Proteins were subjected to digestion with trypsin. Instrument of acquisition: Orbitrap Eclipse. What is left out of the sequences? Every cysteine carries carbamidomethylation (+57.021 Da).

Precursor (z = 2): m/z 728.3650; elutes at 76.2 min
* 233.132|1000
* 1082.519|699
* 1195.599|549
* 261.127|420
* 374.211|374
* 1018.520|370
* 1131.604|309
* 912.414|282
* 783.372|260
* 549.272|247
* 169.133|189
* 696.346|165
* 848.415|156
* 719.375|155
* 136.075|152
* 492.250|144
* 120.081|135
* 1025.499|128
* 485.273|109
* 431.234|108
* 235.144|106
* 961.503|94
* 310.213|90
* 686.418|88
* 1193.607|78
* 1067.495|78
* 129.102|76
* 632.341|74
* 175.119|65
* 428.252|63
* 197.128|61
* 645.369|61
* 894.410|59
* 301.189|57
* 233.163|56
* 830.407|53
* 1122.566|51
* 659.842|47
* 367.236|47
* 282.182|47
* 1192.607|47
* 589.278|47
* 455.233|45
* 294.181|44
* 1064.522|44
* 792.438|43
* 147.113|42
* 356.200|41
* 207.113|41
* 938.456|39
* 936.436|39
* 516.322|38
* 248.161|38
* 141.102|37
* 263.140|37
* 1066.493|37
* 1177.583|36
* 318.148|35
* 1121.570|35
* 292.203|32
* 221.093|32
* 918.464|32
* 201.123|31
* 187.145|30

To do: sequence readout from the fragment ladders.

The precursor appears at m/z 728.3650 with charge 2+; its neutral mass is 1454.715 Da.

y series, read from the C-terminus, starting from water plus a proton (19.018):
y1 147.113: +128.095 = K
y2 248.161: +101.048 = T
y4 492.250: +244.089 = a gap (could be D + E, or M(+15.99) + P, in either order)
y5 549.272: +57.022 = G
y6 696.346: +147.074 = F
y7 783.372: +87.026 = S
y8 912.414: +129.042 = E
y9 1025.499: +113.085 = L/I
y10 1082.519: +57.020 = G
y11 1195.599: +113.080 = L/I
Remainder from the last y ion to MH+: 260.12 = a gap (could be L/I + M(+15.99), or P + Y, in either order)

b ladder, read from the N-terminal end, beginning with a proton (1.007):
b2 261.127: +260.120 = a gap (could be L/I + M(+15.99), or P + Y, in either order)
b3 374.211: +113.084 = L/I
b4 431.234: +57.023 = G

Result: <gap 260.120>LGLESFG<gap 244.089>TK, incomplete where a mass is shown. L stands for leucine or isoleucine, which have the same mass.

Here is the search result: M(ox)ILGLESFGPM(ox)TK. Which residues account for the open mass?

M(ox)I accounts for the 260.120 gap (calc. 260.119).
PM(ox) accounts for the 244.089 gap (calc. 244.088).
Peptide mass: 1454.715 Da (calculated).

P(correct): 0.99
Ion assignments: 147.113 (y1); 248.161 (y2); 492.250 (y4); 549.272 (y5); 696.346 (y6); 783.372 (y7); 912.414 (y8); 1025.499 (y9); 1082.519 (y10); 1195.599 (y11); 261.127 (b2); 374.211 (b3); 431.234 (b4); 129.102 (y1-H2O); 428.252 (y4-CH4SO); 485.273 (y5-CH4SO); 632.341 (y6-CH4SO); 719.375 (y7-CH4SO); 848.415 (y8-CH4SO); 894.410 (y8-H2O); 961.503 (y9-CH4SO); 1018.520 (y10-CH4SO); 1131.604 (y11-CH4SO); 197.128 (b2-CH4SO); 310.213 (b3-CH4SO); 356.200 (b3-H2O); 367.236 (b4-CH4SO); 233.132 (a2); 120.081 (imm. F)